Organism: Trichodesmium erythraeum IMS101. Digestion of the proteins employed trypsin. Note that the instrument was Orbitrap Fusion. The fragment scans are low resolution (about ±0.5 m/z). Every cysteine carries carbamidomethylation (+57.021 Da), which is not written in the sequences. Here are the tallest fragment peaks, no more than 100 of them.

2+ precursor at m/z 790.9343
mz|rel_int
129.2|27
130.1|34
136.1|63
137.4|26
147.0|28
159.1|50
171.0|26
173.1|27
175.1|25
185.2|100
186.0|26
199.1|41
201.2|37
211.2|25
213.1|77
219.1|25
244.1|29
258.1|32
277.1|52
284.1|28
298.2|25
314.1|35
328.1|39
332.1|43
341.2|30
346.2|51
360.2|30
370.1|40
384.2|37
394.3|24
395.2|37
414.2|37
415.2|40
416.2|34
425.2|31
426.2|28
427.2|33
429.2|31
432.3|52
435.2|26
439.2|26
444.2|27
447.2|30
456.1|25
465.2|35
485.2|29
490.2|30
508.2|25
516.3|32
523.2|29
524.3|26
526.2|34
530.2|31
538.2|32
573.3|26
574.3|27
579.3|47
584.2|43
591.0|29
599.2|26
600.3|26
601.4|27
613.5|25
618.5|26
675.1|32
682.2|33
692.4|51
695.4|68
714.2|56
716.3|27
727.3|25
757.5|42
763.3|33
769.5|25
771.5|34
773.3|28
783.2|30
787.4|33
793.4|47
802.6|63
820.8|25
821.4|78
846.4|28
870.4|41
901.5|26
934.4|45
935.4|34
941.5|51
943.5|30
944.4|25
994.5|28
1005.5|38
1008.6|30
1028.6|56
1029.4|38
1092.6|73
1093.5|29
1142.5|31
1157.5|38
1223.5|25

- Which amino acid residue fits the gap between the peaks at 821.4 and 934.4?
  Subtraction gives 113.0, which matches the residue mass of leucine or isoleucine (L/I) (113.1).

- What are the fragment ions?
    147.0 y(1)
  185.2 a(2)
  213.1 b(2)
  360.2 b(3)
  432.3 y(4)
  579.3 y(5)
  692.4 y(6)
  821.4 y(7)
  934.4 y(8)
  935.4 y(8) 13C
  1005.5 y(9)
  1092.6 y(10)
  1093.5 y(10) 13C

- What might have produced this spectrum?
  LVFESALELM(ox)ALTK
Match probability: 99%

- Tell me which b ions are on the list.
  b2 and b3.

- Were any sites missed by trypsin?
  Count: 0.